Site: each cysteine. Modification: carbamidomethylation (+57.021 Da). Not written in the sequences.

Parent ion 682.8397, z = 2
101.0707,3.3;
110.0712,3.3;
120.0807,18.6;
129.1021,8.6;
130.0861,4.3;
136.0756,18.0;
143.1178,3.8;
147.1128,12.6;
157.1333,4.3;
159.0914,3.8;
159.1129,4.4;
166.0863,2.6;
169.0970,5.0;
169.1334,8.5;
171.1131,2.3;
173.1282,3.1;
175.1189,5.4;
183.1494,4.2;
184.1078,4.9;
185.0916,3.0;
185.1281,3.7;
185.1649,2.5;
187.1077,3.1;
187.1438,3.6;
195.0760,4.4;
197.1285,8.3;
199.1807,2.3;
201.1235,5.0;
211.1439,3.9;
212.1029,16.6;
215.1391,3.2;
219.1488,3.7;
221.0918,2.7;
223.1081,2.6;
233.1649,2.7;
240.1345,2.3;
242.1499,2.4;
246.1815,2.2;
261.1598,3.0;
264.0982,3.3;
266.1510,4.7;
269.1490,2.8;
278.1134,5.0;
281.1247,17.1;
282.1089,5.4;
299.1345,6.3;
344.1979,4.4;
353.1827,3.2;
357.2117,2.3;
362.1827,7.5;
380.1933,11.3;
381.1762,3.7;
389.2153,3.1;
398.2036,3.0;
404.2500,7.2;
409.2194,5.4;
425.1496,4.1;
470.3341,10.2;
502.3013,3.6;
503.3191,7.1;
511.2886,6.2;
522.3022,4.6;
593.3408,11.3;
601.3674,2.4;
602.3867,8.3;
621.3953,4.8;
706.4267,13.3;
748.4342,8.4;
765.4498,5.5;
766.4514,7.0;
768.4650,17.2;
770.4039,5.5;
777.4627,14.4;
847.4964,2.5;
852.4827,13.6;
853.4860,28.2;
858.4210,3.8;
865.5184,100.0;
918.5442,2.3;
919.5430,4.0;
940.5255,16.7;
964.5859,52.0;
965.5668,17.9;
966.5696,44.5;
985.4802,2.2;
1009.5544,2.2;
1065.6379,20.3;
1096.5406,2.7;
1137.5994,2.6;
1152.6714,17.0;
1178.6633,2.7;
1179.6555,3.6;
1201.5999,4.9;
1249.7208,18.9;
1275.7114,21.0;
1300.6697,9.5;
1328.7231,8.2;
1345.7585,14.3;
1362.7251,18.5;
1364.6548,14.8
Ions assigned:
175.1189	y1 +R
409.2194	y3 +AY
522.3022	y4 +L
593.3408	y5 +A
706.4267	y6 +L
777.4627	y7 +A
940.5255	y8 +Y
1201.5999	y11 +GGM[Oxidation]
221.0918	b2 +YG
278.1134	b3 +G
425.1496	b4 +M[Oxidation]
1137.5994	y11-CH4SO
136.0756	Y immonium
Matches:
#1 YGGM[Oxidation]YALALAYR (90%)
Mods: oxidation on M4 | Calculated monoisotopic mass: 1363.6595 Da | Precursor error: +3.9 ppm | Backbone bonds with an ion: 10 of 11

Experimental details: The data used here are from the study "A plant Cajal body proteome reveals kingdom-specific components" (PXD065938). The sample comes from Nicotiana benthamiana. Sample conditions: material: leaf nuclear fractions and isolated Cajal bodies; extract: fluorescence-activated sorted nuclei and particles, crosslink reversed; method: label-free, Orbitrap Exploris 480, top20 HCD; pooled peak list. Protein digestion was performed with trypsin. These are deconvoluted peaks, so an ion of higher charge, the precursor included, can appear at its 1+ m/z.